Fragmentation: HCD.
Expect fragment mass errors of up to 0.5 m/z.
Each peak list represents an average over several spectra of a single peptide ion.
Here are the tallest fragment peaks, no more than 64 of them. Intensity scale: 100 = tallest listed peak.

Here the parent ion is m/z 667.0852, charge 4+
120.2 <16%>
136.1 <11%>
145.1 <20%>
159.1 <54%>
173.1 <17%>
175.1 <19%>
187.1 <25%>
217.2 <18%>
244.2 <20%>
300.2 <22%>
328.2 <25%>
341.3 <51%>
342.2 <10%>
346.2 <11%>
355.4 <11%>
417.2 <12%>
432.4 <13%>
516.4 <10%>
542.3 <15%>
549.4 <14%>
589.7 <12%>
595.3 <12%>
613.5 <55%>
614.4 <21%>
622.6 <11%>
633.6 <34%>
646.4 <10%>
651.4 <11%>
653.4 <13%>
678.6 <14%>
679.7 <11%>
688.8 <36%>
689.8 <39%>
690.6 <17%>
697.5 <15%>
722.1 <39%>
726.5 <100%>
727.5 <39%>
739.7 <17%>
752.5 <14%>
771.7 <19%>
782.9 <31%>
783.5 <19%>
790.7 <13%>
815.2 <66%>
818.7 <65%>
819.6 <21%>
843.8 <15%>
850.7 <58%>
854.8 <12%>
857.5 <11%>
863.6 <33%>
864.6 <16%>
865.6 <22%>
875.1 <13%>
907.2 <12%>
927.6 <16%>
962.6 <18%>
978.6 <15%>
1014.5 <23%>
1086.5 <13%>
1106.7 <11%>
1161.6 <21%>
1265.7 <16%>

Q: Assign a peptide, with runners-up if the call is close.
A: GHSM[+15.9949]LAPFTAGWQSTDVHPLVIER, 99%

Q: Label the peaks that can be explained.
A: 120.2 immonium F; 159.1 immonium W; 175.1 y1; 417.2 y3; 432.4 y7²⁺; 516.4 y4; 542.3 b5; 595.3 b6-H2O; 613.5 b6; 614.4 b6 isotope; 633.6 y11²⁺; 697.5 y12²⁺; 726.5 y6; 727.5 y6 isotope; 790.7 y13²⁺; 818.7 y14²⁺ or y22-H2O³⁺; 854.8 y15²⁺; 857.5 b8; 863.6 y7; 864.6 y7 isotope; 962.6 y8; 978.6 y17²⁺; 1086.5 b11; 1161.6 y10-NH3; 1265.7 y11

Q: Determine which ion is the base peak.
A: m/z 726.5 is y6: the last 6 residues (PLVIER), charge 1+.

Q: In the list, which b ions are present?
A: b5, b6, b8 and b11.